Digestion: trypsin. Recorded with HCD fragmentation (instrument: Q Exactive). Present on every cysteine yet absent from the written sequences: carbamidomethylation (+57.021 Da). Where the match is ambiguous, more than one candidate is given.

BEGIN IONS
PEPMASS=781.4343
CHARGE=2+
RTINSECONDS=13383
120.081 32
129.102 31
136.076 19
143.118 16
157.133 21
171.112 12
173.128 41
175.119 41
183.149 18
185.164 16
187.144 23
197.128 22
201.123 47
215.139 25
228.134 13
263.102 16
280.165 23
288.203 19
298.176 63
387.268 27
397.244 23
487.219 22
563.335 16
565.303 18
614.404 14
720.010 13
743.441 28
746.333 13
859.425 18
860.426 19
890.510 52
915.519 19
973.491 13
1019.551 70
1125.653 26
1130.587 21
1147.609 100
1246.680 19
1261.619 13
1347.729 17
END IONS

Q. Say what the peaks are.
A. 175.119 -> y1; 288.203 -> y2; 387.268 -> y3; 614.404 -> y5; 743.441 -> y6; 890.510 -> y7; 1019.551 -> y8; 1147.609 -> y9; 1246.680 -> y10; 1347.729 -> y11; 215.139 -> b2; 1130.587 -> y9-NH3; 565.303 -> y9-H2O++; 197.128 -> b2-H2O; 298.176 -> b3-H2O; 397.244 -> b4-H2O; 187.144 -> a2; 173.128 -> int. TV-CO; 201.123 -> int. TV; 228.134 -> int. VQ; 120.081 -> immonium F

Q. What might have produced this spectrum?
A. LTTVQEFENIVLR
Conf.: near certain, 99%

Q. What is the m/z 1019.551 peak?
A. m/z 1019.551 = y8; the last 8 residues (EFENIVLR), charge 1+.

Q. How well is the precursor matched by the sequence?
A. m/z (calc) = 781.4329; error = +1.8 ppm.

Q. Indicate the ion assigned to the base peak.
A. m/z 1147.609: y9, the last 9 residues (QEFENIVLR), charge 1+.

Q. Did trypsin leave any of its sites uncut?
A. No, none.